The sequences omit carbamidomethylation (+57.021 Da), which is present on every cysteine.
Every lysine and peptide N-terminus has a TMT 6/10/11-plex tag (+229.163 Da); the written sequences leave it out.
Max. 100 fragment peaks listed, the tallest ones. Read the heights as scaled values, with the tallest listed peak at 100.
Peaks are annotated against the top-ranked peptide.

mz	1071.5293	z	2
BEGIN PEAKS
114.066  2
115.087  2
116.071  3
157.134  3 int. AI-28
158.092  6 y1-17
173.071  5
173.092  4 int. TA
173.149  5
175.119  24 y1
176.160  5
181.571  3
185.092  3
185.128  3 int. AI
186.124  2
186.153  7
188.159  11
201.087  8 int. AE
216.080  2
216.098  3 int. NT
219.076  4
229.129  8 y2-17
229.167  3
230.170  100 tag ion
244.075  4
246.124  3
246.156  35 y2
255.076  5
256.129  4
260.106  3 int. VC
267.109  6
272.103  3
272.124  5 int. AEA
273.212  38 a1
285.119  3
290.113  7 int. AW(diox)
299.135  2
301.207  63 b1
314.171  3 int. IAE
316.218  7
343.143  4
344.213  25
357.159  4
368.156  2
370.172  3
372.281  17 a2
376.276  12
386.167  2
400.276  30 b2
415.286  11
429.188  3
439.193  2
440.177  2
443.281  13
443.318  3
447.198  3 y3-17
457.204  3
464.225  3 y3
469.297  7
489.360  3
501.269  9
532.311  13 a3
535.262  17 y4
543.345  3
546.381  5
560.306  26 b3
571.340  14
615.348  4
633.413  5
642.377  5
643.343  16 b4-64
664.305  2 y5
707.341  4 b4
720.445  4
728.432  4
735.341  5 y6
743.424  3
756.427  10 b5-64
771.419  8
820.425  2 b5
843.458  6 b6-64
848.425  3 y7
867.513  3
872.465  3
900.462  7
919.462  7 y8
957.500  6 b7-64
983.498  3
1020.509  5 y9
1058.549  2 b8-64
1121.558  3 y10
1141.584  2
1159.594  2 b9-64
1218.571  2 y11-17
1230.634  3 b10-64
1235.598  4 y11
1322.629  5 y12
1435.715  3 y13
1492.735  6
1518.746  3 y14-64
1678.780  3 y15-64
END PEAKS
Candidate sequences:
#1 AVCM(ox)LSNTTAIAEAW(diox)AR: good
Mods: oxidation on M4 and dioxidation on W15 | Error: -0.4 ppm | Explained intensity: 65% | Observed mass: 2141.044 Da | Residues whose order the peaks leave open: none

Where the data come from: Species: Mus musculus. Proteolysis was carried out with trypsin. MS2 spectra: HCD, acquired on Orbitrap Eclipse.